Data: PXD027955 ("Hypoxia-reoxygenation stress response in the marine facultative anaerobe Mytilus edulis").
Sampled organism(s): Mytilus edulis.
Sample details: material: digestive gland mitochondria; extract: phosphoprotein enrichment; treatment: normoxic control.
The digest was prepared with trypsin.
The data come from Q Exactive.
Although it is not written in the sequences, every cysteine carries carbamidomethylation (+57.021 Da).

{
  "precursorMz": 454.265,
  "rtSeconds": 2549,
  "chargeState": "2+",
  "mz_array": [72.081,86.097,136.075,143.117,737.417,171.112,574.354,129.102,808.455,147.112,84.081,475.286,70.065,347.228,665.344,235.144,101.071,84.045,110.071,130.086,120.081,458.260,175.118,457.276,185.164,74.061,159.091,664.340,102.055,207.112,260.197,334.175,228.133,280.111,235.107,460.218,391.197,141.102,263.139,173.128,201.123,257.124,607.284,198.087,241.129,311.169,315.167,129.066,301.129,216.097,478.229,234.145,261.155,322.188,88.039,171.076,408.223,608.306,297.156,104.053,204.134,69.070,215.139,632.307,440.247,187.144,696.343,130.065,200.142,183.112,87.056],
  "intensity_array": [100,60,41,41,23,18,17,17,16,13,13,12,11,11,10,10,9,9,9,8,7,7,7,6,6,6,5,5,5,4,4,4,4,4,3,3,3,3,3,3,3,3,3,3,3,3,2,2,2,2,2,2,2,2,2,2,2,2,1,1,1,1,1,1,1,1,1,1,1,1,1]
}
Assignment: VAYVQSLK (99%)
Modified residues: none
Calculated mass: 906.5175 Da
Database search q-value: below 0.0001
From protein: Uncharacterized protein C16G5.07c,Stomatin-like protein 2, mitochondrial (MEDL_5440, A0A8S3Q175)
Taxon: Mytilus edulis
Neutral mass: 906.515 Da
Identified fragments:
m/z 72.081: immonium V
m/z 84.045: immonium Q-NH3
m/z 84.081: immonium K-NH3
m/z 86.097: immonium L/I
m/z 101.071: immonium Q
m/z 129.102: y1-H2O+
m/z 130.086: y1-NH3+
m/z 136.075: immonium Y
m/z 143.117: a2+
m/z 147.112: y1+
m/z 171.112: b2+
m/z 173.128: int(SL-CO)
m/z 183.112: int(SL-H2O)
m/z 198.087: int(QS-H2O)
m/z 201.123: int(SL)
m/z 207.112: int(AY-CO)
m/z 216.097: int(QS)
m/z 228.133: int(VQ)
m/z 235.107: int(AY)
m/z 235.144: int(YV-CO)
m/z 260.197: y2+
m/z 263.139: int(YV)
m/z 297.156: int(VQS-H2O)
m/z 315.167: int(VQS)
m/z 334.175: b3+
m/z 347.228: y3+
m/z 391.197: int(YVQ)
m/z 457.276: y4-H2O+
m/z 458.260: y4-NH3+
m/z 475.286: y4+
m/z 478.229: int(YVQS)
m/z 574.354: y5+
m/z 737.417: y6+
m/z 808.455: y7+